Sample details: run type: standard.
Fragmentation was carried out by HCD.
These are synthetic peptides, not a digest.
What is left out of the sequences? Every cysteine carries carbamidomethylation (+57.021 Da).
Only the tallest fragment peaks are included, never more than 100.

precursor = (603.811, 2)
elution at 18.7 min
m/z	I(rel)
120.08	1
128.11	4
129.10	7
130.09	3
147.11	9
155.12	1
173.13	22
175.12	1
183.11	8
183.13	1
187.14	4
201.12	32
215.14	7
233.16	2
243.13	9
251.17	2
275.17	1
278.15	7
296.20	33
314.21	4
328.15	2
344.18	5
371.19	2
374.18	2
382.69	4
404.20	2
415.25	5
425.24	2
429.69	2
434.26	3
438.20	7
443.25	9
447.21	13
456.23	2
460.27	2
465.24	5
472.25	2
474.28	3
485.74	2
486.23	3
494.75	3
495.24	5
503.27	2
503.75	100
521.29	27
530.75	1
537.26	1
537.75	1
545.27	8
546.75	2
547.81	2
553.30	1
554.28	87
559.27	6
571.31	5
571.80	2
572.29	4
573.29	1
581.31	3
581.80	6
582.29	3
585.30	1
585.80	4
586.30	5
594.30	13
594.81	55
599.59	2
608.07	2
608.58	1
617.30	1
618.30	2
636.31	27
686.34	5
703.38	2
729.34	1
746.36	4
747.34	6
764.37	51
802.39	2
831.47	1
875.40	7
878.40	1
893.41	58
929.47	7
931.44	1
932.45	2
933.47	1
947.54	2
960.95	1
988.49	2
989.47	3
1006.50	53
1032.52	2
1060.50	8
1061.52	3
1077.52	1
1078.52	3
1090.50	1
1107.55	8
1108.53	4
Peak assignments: 147.11 (y1), 278.15 (y2), 434.26 (y3), 521.29 (y4), 636.31 (y5), 764.37 (y6), 382.69 (y6^2), 893.41 (y7), 447.21 (y7^2), 1006.50 (y8), 503.75 (y8^2), 1107.55 (y9), 554.28 (y9^2), 201.12 (b2), 314.21 (b3), 443.25 (b4), 571.31 (b5), 686.34 (b6), 929.47 (b8), 465.24 (b8^2), 1060.50 (b9), 530.75 (b9^2), 129.10 (y1-18), 130.09 (y1-17), 503.27 (y4-18), 618.30 (y5-18), 746.36 (y6-18), 747.34 (y6-17), 374.18 (y6-17^2), 875.40 (y7-18), 438.20 (y7-18^2), 988.49 (y8-18), 989.47 (y8-17), 494.75 (y8-18^2), 495.24 (y8-17^2), 545.27 (y9-18^2), 183.11 (b2-18), 296.20 (b3-18), 425.24 (b4-18), 553.30 (b5-18), 456.23 (b8-18^2), 173.13 (a2), 415.25 (a4), 594.81 (parent-18^2), 187.14 (int(TL-28)), 215.14 (int(TL)), 243.13 (int(LE)), 344.18 (int(TLE)), 371.19 (int(LEQ))
Sequences that fit:
1) VTLEQDSRMK (99%)
PTMs: none; Chemical formula: C49H87N15O18S; Monoisotopic mass: 1205.6074 Da; Intensity explained: 86%; Precursor neutral mass: 1205.607 Da; Residues the ladder does not order: none